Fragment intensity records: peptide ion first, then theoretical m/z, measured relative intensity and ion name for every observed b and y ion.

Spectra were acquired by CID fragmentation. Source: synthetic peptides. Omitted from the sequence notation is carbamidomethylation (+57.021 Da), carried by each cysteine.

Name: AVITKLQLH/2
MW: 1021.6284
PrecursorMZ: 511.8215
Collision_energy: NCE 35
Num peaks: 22
156.08 213 y1
171.11 82 b2
257.17 4 b5^2
269.16 132 y2
284.20 49 b3
313.72 3 b6^2
319.70 26 y5^2
370.23 77 y6^2
377.74 4 b7^2
385.24 91 b4
397.22 52 y3
426.77 999 y7^2
434.29 4 b8^2
476.30 79 y8^2
513.34 1 b5
626.42 58 b6
638.40 190 y5
739.45 425 y6
754.48 91 b7
852.53 282 y7
867.57 330 b8
951.60 1 y8

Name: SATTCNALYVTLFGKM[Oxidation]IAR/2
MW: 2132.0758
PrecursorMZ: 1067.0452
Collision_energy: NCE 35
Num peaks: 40
359.24 60 y3
361.17 38 b4
506.28 115 y4
521.20 65 b5
526.80 36 y9^2
576.33 56 y10^2
634.37 138 y5
635.25 149 b6
657.87 37 y11^2
691.39 495 y6
706.28 200 b7
714.41 75 y12^2
749.93 53 y13^2
819.37 245 b8
838.46 562 y7
886.96 204 y15^2
887.93 999 b16^2
937.49 393 y16^2
944.47 75 b17^2
951.54 366 y8
982.43 283 b9
988.01 189 y17^2
1023.53 230 y18^2
1052.59 984 y9
1081.50 63 b10
1151.66 764 y10
1182.55 89 b11
1314.72 884 y11
1427.81 380 y12
1442.70 86 b13
1498.85 272 y13
1499.72 148 b14
1612.89 105 y14
1627.81 56 b15
1772.92 58 y15
1774.85 113 b16
1873.97 26 y16
1887.93 72 b17
1958.97 128 b18
1975.01 7 y17

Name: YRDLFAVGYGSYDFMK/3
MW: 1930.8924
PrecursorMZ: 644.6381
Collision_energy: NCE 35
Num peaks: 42
213.11 7 y3^2
218.10 4 b3^2
274.64 5 b4^2
278.15 38 y2
320.17 7 b2
348.18 2 b5^2
383.70 62 b6^2
395.68 6 y6^2
424.19 34 y7^2
425.22 68 y3
433.23 248 b7^2
435.20 16 b3
461.74 373 b8^2
505.72 345 y8^2
534.23 553 y9^2
540.25 131 y4
543.27 999 b9^2
548.28 59 b4
571.79 462 b10^2
615.30 315 b11^2
619.28 68 y11^2
692.82 19 y12^2
695.35 57 b5
696.83 78 b12^2
703.31 261 y5
749.36 14 y13^2
754.35 106 b13^2
766.39 350 b6
790.34 369 y6
827.88 92 b14^2
847.37 986 y7
865.46 440 b7
884.92 94 y15^2
893.40 498 b15^2
922.48 274 b8
1010.43 246 y8
1067.45 374 y9
1085.54 21 b9
1142.56 15 b10
1166.52 13 y10
1229.59 3 b11
1612.74 1 y14

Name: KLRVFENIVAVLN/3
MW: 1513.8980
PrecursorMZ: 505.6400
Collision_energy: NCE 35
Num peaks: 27
242.19 2 b2
246.14 84 y2
249.18 1 b4^2
345.21 9 y3
387.24 2 b6^2
398.29 4 b3
416.25 9 y4
444.26 4 b7^2
497.36 54 b4
500.80 1 b8^2
515.32 3 y5
550.33 32 b9^2
585.85 106 b10^2
628.40 7 y6
635.39 394 b11^2
637.37 63 y11^2
644.42 15 b5
691.93 999 b12^2
742.45 1 y7
773.47 1 b6
871.49 1 y8
887.51 1 b7
1000.59 1 b8
1099.66 1 b9
1117.63 1 y10
1170.70 1 b10
1269.77 1 b11

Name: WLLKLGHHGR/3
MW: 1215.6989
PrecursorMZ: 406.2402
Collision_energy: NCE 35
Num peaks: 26
175.12 14 y1
185.10 67 y3^2
232.14 41 y2
253.63 24 y4^2
271.18 24 b4^2
282.14 14 y5^2
300.17 109 b2
327.72 7 b5^2
338.69 42 y6^2
356.23 6 b6^2
369.20 100 y3
402.73 4 y7^2
413.25 9 b3
424.76 18 b7^2
459.28 999 y8^2
493.29 19 b8^2
506.26 15 y4
515.82 228 y9^2
521.80 59 b9^2
541.35 4 b4
563.28 26 y5
654.43 6 b5
676.36 26 y6
711.46 6 b6
804.46 3 y7
848.51 17 b7

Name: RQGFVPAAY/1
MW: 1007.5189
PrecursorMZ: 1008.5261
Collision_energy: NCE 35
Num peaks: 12
285.17 23 b2
324.16 19 y3
342.19 31 b3
421.21 517 y4
489.26 277 b4
520.28 92 y5
588.33 547 b5
667.34 17 y6
685.38 60 b6
756.42 373 b7
827.45 999 b8
852.43 92 y8